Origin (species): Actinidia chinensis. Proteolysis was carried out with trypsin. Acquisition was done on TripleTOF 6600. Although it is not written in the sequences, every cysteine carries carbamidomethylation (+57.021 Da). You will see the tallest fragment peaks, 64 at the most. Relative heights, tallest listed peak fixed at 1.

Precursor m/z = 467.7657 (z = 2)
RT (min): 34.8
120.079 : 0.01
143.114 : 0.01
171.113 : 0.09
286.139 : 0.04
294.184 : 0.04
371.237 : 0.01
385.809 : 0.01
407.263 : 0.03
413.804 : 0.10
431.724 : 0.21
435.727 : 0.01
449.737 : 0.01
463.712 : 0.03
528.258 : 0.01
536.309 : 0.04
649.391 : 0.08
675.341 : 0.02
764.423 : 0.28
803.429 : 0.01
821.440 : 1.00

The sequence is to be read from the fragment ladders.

The precursor at m/z 467.7657, charge 2+, has a neutral mass of 933.517 Da.

y series, C-terminal end first, starting from the mass of water plus a proton (19.018):
y2 294.184: +275.166 = a gap, perhaps F + K
y3 407.263: +113.079 = L/I
y4 536.309: +129.046 = E
y5 649.391: +113.082 = L/I
y6 764.423: +115.032 = D
y7 821.440: +57.017 = G
Whole peptide (MH+) minus the last y ion: 113.08 = L/I

The b series is read from the N-terminus and starts from a proton (1.007):
b2 171.113: +170.106 = a gap, perhaps A + V, or G + L/I
b3 286.139: +115.026 = D
b5 528.258: +242.119 = a gap, perhaps E + L/I, or K + N, or N + Q
Step from the last b ion to MH+ less water: 388.26 = residues left unassigned

Partial sequence: LGDLEL{275.166}. L is written for L/I.

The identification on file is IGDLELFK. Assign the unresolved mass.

FK accounts for the 275.166 gap (calc. 275.163).
Peptide mass: 933.517 Da (calculated).

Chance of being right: 0.99
Peak identities: imm. F at 120.08, b2 at 171.11, b3 at 286.14, y2 at 294.18, y3 at 407.26, b5 at 528.26, y4 at 536.31, y5 at 649.39, y6 at 764.42, y7-H2O at 803.43, y7 at 821.44